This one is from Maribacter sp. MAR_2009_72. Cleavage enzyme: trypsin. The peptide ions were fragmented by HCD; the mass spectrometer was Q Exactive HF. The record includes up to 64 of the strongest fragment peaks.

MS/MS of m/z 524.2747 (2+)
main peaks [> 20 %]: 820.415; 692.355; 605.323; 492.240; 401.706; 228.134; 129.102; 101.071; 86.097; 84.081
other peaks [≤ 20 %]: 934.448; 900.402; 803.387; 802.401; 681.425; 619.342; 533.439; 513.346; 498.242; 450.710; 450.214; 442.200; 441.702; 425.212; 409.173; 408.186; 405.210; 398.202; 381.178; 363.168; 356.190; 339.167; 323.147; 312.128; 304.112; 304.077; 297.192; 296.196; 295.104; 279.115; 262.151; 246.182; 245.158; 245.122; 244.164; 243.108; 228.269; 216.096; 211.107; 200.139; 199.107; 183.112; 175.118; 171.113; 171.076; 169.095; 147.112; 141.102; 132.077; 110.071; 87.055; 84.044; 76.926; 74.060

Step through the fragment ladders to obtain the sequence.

Precursor: m/z 524.2747; charge: 2+; neutral mass: 1046.535 Da.

Take water plus a proton (19.018) as the start and read the y series from the C-terminus:
y1 175.118: +156.100 = R
y2 262.151: +87.033 = S
y3 405.210: +143.059 = E(+14.02)
y4 492.240: +87.030 = S
y5 605.323: +113.083 = L/I
y6 692.355: +87.032 = S
y7 820.415: +128.060 = Q
y8 934.448: +114.033 = N
Delta (MH+ - last y): 113.09 = L/I

b series from the N-terminal end, starting value H+ (1.007):
b2 228.134: +227.127 = a mass that would fit A + R, or L/I + N, or Q + V
b3 356.190: +128.056 = Q

LNQSLSE[+14.0157]SR, calculated mass 1046.536 Da, is the peptide that was matched. Note that the steps do not separate L from I.

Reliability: strong
Fragment assignments: 175.118 is y1; 262.151 is y2; 405.210 is y3; 492.240 is y4; 605.323 is y5; 692.355 is y6; 820.415 is y7; 934.448 is y8; 228.134 is b2; 356.190 is b3; 245.122 is y2-17; 802.401 is y7-18; 803.387 is y7-17; 401.706 is y7-18^2+; 211.107 is b2-17; 339.167 is b3-17; 425.212 is b4-18; 200.139 is a2; 216.096 is int QS; 243.108 is int NQ; 84.044 is immonium Q-17; 86.097 is immonium L/I; 87.055 is immonium N; 101.071 is immonium Q